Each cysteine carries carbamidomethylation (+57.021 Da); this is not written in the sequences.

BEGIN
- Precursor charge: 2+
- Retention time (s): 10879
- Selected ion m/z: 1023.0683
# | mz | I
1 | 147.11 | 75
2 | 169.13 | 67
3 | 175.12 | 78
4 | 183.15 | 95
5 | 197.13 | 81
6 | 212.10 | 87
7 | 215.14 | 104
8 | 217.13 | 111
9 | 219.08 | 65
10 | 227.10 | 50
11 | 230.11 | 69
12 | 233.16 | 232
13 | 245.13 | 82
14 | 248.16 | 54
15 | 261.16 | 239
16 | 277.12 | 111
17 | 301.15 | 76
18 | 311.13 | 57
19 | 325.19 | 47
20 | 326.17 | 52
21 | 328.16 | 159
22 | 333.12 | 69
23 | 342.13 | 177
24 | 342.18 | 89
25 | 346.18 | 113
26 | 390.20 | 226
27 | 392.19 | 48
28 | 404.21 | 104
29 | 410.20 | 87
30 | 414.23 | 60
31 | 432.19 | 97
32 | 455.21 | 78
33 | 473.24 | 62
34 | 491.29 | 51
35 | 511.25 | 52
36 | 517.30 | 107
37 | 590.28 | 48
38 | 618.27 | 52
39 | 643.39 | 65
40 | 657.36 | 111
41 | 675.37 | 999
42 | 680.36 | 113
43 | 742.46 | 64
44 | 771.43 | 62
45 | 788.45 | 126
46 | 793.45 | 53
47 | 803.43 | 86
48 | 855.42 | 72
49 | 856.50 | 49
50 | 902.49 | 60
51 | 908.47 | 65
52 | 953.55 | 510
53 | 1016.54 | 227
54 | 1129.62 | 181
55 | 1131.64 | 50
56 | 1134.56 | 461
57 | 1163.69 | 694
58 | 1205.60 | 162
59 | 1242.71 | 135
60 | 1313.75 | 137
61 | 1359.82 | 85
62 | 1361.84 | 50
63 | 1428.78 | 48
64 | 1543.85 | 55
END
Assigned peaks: y1 +K 147.11, y2 +T 248.16, y5 +GSV 491.29, y7 +PS 675.37, y8 +L 788.45, y9 +N 902.49, y10 +N 1016.54, y11 +I 1129.62, y12 +I 1242.71, y13 +A 1313.75, b2 +LF 261.16, b3 +E 390.20, b7 803.43, y7-H2O 657.36, a2 233.16, int TQA 301.15, int NLP 325.19, int INN 342.18, int LTQA 414.23
Call: LFELTQAIINNLPSGSVTK
Reliability: 99%
Mods: none
Monoisotopic mass: 2044.1205 Da
Error: +0.8 ppm
Cleavages seen: 12 of 18

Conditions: The biological source of the sample is Schistosoma mansoni. Sample details: material: male head; time: adult, 45 days after mouse infection; sex: male. Proteolysis was carried out with trypsin.